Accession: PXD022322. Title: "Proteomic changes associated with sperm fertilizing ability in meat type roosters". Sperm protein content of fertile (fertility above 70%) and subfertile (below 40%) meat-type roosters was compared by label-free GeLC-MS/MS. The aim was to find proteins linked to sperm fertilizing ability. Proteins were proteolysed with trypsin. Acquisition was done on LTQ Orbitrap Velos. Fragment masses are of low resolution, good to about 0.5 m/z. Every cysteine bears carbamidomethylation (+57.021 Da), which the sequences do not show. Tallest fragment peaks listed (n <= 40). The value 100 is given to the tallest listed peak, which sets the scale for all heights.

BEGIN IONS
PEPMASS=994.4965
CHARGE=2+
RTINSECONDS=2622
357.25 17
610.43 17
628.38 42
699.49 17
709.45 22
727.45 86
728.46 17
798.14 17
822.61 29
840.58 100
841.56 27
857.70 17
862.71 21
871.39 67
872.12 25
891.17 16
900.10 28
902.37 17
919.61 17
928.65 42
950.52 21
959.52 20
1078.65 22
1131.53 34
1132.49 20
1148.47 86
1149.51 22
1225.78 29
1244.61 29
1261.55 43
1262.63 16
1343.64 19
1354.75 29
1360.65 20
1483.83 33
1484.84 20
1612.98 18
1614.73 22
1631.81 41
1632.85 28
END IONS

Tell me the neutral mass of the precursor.
1986.978 Da, obtained as 2 × (m/z − 1.00728).

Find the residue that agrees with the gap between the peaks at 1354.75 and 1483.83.
Delta = 129.08; match: glutamate (E) (residue mass 129.04).

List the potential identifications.
#1 KLDGTLVIKQEEEEEGGN: 99%

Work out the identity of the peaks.
840.58 is b8 | 727.45 is b7 | 1148.47 is y10 | 871.39 is b15^2 | 1261.55 is y11 | 628.38 is b6 | 928.65 is b17^2 | 1631.81 is y15 | 1483.83 is b13 | 822.61 is b8-H2O | 1244.61 is y11-NH3 | 1354.75 is b12 | 1225.78 is b11 | 900.10 is b16^2 | 1632.85 is y15 M+1 | 841.56 is b8 M+1 | 1149.51 is y10 M+1 | 1614.73 is y15-NH3 | 1078.65 is b10-H2O | 709.45 is b7-H2O | 950.52 is b9-H2O | 1360.65 is y12 | 1484.84 is b13 M+1 | 1343.64 is y12-NH3 | 1612.98 is b14 | 610.43 is b6-H2O | 728.46 is b7 M+1 | 699.49 is a7 | 357.25 is b3 | 1262.63 is y11 M+1

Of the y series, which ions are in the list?
y10, y11, y12 and y15.

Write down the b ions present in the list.
b3, b6, b7, b8, b11, b12, b13, b14, b15, b16 and b17.

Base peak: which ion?
The ion b8 gives the peak at m/z 840.58; it corresponds to the first 8 residues (KLDGTLVI), charge 1+.